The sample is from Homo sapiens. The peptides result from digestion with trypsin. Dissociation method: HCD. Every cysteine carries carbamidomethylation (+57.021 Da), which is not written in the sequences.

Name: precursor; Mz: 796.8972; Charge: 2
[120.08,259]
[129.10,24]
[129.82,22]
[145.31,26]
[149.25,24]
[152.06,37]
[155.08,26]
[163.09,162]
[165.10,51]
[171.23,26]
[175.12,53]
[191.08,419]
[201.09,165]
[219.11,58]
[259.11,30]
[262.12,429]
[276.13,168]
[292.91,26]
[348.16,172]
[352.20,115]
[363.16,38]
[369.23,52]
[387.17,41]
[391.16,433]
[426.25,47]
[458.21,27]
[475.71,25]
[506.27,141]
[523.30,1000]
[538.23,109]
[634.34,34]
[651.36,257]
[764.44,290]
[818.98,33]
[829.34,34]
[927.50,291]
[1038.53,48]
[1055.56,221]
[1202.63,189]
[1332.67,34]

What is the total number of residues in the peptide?
A total of 13 residues.

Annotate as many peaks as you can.
y(1) 175.12
y(3) 369.23
y(4) 426.25
y(5) 523.30
y(6) 651.36
y(7) 764.44
y(8) 927.50
y(9) 1055.56
y(10) 1202.63
b(1) 191.08
b(2) 262.12
b(3) 391.16
b(4) 538.23
b(6) 829.34
y(3)-NH3 352.20
y(5)-NH3 506.27
y(9)-NH3 1038.53
a(1) 163.09
a(3) 363.16
internal-PG 155.08
internal-AE 201.09
internal-FQ 276.13
internal-AEF 348.16
imm(F) 120.08

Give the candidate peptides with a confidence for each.
(+43.01)-FAEFQYLQPGPPR
P(correct): 0.99
Runners-up: none in contention

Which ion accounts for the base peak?
The peak at m/z 523.30 belongs to y(5), i.e. the last 5 residues (PGPPR), charge 1+.

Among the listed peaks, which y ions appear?
y1, y3, y4, y5, y6, y7, y8, y9 and y10.

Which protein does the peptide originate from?
Cell cycle and apoptosis regulator protein 2 (CCAR2, Q8N163), residues 405 to 417.

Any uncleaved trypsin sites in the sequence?
Zero missed sites.